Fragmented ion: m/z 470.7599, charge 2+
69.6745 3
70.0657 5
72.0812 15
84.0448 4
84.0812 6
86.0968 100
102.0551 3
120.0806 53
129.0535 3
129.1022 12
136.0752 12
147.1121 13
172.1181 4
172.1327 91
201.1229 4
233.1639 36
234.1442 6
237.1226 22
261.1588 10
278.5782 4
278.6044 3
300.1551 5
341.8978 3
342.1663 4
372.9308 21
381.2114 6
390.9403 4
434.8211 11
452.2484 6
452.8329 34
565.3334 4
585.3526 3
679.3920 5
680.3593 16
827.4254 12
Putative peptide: LFDIAFSK
P(correct): 0.99
Lower-ranked matches: nothing close
Mods: none | Elemental formula: C46H69N9O12 | Theoretical neutral mass: 939.5066 Da | Cleavages seen: 7 of 7 | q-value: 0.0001 | Protein match: Transcription factor PDR1 (PDR1, P12383) | Location: 658-665 | Organism: Saccharomyces cerevisiae | Measured neutral mass: 939.505 Da | Residues the ladder does not order: none
Fragment annotation: 84.0812 K-NH3 immonium, 86.0968 L/I immonium, 120.0806 F immonium, 129.1022 y1-H2O, 147.1121 y1, 233.1639 a2, 234.1442 y2, 261.1588 b2, 300.1551 int. DIA, 381.2114 y3, 452.2484 y4, 565.3334 y5, 680.3593 y6, 827.4254 y7

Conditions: Derived from Saccharomyces cerevisiae. The study tests whether N-terminal acetyltransferases NatA, NatB and NatC bind translating ribosomes that make specific sets of proteins, especially mitochondrial precursors for NatC. Protein A-tagged catalytic subunits (Ard1p, Nat3p, Mak3p) were immunoprecipitated by selective translating ribosome affinity purification, with an untagged strain as control. Co-purified proteins were identified by label-free LC-MS/MS in two independent experiments. Conditions of this sample: strain: BY4741; material: cells; genotype: ARD1-protein A tagged; treatment: bait Ard1p (NatA); extract: IgG affinity purification of translating ribosomes (sel-TRAP). Protease for the digest: trypsin. Note that the data were acquired on Q Exactive with HCD fragmentation.